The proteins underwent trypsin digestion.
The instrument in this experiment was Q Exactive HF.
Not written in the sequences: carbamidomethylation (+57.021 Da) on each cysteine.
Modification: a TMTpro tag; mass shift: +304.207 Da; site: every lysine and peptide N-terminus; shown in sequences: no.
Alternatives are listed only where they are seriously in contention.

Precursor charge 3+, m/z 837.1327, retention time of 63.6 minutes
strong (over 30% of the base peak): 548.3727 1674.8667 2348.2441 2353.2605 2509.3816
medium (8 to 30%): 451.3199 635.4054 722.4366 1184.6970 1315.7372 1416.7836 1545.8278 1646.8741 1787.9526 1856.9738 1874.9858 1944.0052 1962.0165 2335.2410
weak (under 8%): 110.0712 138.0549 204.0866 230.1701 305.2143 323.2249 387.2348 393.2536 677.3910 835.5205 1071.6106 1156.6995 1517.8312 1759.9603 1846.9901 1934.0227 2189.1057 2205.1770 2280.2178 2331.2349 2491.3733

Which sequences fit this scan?
1. SERPPTVLMTEELSSPK - confident, 99%

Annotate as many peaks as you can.
y1: 451.3199
y2: 548.3727
y3: 635.4054
y4: 722.4366
y5: 835.5205
b3: 677.3910
b7: 1071.6106
b8: 1184.6970
b9: 1315.7372
b10: 1416.7836
b11: 1545.8278
b12: 1674.8667
b13: 1787.9526
b14: 1874.9858
b15: 1962.0165
b14-H2O: 1856.9738
b15-H2O: 1944.0052
a8: 1156.6995
a11: 1517.8312
a12: 1646.8741
a13: 1759.9603
a14: 1846.9901
a15: 1934.0227
parent: 2509.3816
whole tag: 305.2143

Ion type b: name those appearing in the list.
b3, b7, b8, b9, b10, b11, b12, b13, b14 and b15.

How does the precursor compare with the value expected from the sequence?
The theoretical value, m/z 837.1324, yields a relative error of +0.3 ppm.

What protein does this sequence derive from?
Capping protein regulator and myosin 1 linker 1 (Carmil1, A0A8I6A2B1), residues 1084 to 1100; it is shared, with other genes numbering 1.